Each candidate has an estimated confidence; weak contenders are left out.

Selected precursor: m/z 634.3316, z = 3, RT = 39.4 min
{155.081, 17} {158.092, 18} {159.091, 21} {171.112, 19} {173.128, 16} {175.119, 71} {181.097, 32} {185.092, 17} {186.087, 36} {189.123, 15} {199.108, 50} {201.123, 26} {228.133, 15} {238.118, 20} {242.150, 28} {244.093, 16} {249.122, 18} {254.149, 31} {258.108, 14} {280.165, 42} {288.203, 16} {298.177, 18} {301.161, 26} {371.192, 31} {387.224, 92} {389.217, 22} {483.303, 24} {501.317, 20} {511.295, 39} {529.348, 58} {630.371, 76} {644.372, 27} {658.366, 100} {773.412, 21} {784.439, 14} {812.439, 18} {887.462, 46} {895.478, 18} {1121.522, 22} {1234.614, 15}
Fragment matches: 158.092 (y1-NH3), 175.119 (y1), 288.203 (y2), 301.161 (b3), 483.303 (a5), 511.295 (b5), 529.348 (y4), 630.371 (a6), 644.372 (y5), 658.366 (b6), 773.412 (y6), 812.439 (b8), 887.462 (y7), 895.478 (b9-H2O)
Ranking:
* SGRPLFPGTTNEDQIIR (prob. 0.99)
Mods: none
Formula: C82H133N25O27
Calculated mass: 1899.9803 Da
Cleavages seen: 10 of 16
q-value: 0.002
Order not fixed by the main ion series: S1-R3, P4-L5, P7-G8, Q14-I15

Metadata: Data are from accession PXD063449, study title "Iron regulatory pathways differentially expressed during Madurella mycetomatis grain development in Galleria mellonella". Organism of origin: Madurella mycetomatis. Recorded for this sample: strain: MM55; material: mycelia; treatment: iron limitation; time: 7 days; medium: iron-deplete yeast nitrogen base with glucose and glutamine, pH 6.5; extract: SDS lysate, FASP tryptic digest. Protein cleavage by trypsin. MS instrument: Q Exactive | fragmentation: HCD.